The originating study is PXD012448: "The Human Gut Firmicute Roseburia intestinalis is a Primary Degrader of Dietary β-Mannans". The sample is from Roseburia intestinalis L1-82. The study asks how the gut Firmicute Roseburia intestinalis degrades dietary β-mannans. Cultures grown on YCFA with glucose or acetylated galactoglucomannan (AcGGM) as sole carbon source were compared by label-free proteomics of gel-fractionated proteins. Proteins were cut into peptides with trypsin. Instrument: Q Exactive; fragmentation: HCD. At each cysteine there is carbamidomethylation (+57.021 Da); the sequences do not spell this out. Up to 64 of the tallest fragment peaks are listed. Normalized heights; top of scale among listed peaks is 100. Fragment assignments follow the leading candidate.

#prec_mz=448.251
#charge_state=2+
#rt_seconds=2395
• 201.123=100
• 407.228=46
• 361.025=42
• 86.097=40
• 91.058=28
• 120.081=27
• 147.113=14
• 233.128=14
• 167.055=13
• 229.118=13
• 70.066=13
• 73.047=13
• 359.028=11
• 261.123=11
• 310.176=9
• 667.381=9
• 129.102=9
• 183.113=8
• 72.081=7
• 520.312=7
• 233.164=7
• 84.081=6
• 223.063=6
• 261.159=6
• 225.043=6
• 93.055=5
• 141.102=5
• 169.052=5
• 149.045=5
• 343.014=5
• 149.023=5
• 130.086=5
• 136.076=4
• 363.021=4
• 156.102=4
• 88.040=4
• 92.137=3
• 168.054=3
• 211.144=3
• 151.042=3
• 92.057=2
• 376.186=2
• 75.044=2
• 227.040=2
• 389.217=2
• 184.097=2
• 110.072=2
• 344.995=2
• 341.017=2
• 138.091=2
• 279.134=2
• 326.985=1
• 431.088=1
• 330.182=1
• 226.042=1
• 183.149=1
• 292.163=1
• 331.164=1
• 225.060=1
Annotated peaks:
imm P: 70.066
imm K-NH3: 84.081
imm L/I: 86.097
a1: 88.040
imm F: 120.081
y1-H2O: 129.102
y1-NH3: 130.086
imm Y: 136.076
y1: 147.113
internal LP-CO: 183.149
a2: 201.123
internal LP: 211.144
b2: 229.118
internal PY-CO: 233.128
internal LF-CO: 233.164
internal PY: 261.123
internal LF: 261.159
y2-H2O: 292.163
y2: 310.176
b3: 376.186
y3-H2O: 389.217
y3: 407.228
y4: 520.312
y5: 667.381
Best candidate: DLFLPYK (prob. 99%)
Chemical formula: C45H66N8O11 | Explained intensity: 63% | Bond coverage: 5 of 6 | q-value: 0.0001 | Protein: Conserved virulence factor B (cvfB, C7G5B4) | Residues: 96-102 | Protein's organism: Roseburia intestinalis | Measured neutral mass: 894.487 Da | Residues whose order the peaks leave open: D1-L2